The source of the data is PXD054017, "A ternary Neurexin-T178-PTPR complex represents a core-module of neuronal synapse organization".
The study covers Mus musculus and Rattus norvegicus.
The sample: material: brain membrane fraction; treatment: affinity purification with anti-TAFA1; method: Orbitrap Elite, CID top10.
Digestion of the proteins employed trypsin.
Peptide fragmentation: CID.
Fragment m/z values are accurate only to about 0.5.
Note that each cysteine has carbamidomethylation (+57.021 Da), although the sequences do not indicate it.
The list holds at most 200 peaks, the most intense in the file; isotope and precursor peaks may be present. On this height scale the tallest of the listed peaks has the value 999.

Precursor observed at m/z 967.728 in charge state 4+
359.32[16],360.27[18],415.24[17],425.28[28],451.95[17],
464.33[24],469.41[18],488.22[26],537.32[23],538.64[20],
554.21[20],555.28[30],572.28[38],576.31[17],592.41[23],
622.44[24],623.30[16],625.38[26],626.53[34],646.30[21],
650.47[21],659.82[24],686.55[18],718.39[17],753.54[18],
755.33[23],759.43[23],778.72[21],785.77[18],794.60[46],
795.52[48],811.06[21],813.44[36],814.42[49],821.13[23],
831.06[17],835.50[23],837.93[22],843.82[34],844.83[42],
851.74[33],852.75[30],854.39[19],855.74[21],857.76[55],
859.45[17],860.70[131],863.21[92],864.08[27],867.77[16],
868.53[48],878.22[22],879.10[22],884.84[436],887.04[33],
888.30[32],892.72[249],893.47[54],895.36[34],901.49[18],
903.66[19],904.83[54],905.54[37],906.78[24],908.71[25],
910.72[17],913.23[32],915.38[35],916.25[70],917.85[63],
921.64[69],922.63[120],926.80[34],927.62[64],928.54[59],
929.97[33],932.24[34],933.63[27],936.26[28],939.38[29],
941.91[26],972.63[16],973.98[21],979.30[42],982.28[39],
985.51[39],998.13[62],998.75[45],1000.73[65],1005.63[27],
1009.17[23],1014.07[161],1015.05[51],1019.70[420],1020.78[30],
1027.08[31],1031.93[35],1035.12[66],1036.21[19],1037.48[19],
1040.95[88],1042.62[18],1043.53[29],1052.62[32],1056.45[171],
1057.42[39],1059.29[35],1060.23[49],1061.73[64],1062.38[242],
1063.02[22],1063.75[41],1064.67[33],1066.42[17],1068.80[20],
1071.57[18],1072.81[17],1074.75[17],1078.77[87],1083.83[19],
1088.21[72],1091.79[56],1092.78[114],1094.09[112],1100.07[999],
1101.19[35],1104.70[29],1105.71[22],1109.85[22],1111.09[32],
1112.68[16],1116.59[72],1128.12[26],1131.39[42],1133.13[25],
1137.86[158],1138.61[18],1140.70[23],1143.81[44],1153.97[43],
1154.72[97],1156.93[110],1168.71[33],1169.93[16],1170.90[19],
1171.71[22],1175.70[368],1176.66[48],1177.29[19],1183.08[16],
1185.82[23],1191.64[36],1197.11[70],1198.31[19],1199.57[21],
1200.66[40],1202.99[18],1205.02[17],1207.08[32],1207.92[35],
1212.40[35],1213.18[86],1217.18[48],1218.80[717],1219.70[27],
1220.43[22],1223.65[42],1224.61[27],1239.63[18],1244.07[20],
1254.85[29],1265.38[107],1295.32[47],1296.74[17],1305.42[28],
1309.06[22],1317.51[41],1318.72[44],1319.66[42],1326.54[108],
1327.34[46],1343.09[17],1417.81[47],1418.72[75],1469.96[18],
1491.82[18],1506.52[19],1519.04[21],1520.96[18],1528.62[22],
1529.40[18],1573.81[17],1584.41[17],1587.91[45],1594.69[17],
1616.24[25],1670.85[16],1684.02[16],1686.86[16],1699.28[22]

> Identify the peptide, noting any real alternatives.
SQENILQGFSLPNKEGVDQPVAVVM(ox)EDSSQHEALR
Posterior probability: 98%

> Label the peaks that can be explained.
488.22 y4 | 625.38 y5 +H | 1318.72 y11 | 892.72 y16^2+ | 1014.07 y18^2+ +DQ | 1156.93 y21^2+ +EGV | 1326.54 y24^2+ +PNK | 884.84 y24^3+ | 1175.70 y32^3+ | 572.28 b5 | 813.44 b7 +LQ | 863.21 b16-H2O^2+ | 1319.66 y11 iso1

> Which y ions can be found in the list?
y4, y5, y11, y16, y18, y21, y24 and y32.

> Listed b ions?
b5 and b7.

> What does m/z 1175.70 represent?
m/z: 1175.70 | Ion: y32^3+ | Description: the last 32 residues (NILQGFSLPNKEGVDQPVAVVMEDSSQHEALR), charge 3+

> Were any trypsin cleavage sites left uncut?
1 altogether: after K14.